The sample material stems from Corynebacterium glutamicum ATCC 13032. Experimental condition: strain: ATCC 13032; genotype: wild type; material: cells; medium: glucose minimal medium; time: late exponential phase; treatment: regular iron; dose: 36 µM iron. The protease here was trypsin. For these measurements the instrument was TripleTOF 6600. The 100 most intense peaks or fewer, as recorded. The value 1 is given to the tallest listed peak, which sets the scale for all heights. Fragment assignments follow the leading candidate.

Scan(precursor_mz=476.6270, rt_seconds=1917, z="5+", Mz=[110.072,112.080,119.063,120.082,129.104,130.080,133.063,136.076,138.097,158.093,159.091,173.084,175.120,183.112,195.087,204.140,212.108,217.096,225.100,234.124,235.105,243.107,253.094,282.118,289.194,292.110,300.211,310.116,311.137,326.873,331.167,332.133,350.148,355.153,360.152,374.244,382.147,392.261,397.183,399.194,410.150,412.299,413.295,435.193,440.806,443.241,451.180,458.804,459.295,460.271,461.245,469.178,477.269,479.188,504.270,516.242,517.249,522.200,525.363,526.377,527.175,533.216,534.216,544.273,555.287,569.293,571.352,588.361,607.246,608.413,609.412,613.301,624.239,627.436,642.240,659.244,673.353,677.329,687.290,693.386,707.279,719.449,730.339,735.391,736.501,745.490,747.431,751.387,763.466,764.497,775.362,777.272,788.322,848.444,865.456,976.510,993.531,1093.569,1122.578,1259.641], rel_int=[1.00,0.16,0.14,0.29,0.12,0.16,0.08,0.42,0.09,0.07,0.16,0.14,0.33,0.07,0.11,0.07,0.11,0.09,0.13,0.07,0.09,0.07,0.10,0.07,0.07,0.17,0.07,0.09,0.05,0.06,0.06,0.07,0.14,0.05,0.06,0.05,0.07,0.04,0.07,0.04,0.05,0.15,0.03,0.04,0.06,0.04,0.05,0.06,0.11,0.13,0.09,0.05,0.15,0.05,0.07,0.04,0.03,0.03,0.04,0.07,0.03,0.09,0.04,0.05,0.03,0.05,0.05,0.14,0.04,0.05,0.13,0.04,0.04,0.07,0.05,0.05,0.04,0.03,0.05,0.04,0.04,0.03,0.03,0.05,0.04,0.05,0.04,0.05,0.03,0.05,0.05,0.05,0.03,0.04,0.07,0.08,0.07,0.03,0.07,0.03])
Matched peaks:
m/z 175.120: y1
m/z 460.271: y3
m/z 588.361: y4
m/z 993.531: y7
m/z 1122.578: y8
m/z 1259.641: y9
m/z 158.093: y1-NH3
m/z 443.241: y3-NH3
m/z 848.444: y6-NH3
m/z 976.510: y7-NH3
m/z 310.116: internal-HGD
m/z 350.148: internal-DHP
m/z 110.072: imm. H
m/z 120.082: imm. F
m/z 136.076: imm. Y
m/z 159.091: imm. W
Top candidate: LNFSHGDHPDHEQNYKWVR
Reliability: high
Molecular formula: C106H147N33O31
Error: +1.9 ppm
Matched intensity: 36%
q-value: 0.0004
Protein match: Pyruvate kinase (pyk, Q46078)
Observed mass: 2378.099 Da
Residues the ladder does not order: L1-D10, Q13-Y15, W17-V18